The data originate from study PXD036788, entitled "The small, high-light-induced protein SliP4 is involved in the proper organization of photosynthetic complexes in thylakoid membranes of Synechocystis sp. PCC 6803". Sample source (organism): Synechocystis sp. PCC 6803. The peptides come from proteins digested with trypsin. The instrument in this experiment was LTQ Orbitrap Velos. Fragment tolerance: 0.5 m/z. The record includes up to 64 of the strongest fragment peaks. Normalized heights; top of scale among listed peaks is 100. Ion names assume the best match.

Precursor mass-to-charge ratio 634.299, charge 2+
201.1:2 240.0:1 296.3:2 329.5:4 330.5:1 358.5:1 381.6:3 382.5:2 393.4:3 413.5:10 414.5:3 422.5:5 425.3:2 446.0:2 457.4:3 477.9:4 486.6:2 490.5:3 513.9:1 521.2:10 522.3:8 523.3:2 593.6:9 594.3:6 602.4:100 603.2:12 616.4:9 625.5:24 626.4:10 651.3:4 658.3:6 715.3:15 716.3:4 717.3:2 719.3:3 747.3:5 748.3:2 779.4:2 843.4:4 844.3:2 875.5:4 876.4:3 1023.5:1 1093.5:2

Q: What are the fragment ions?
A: y4 521.2 | y5 658.3 | y6 715.3 | y7 843.4 | b4 425.3 | b7 747.3 | b8 875.5 | b10 1093.5 | a7 719.3 | p-H2O^2 625.5 | y6 M+1 716.3 | b7 M+1 748.3 | y7 M+1 844.3 | b8 M+1 876.4

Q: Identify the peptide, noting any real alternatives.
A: [-17.0265]-QLAEQGHQM[+15.9949]AR 0.90

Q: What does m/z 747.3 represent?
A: m/z 747.3 is assigned as b7, that is, the first 7 residues (QLAEQGH), charge 1+.

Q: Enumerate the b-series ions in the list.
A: b4, b7, b8 and b10.

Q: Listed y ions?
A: y4, y5, y6 and y7.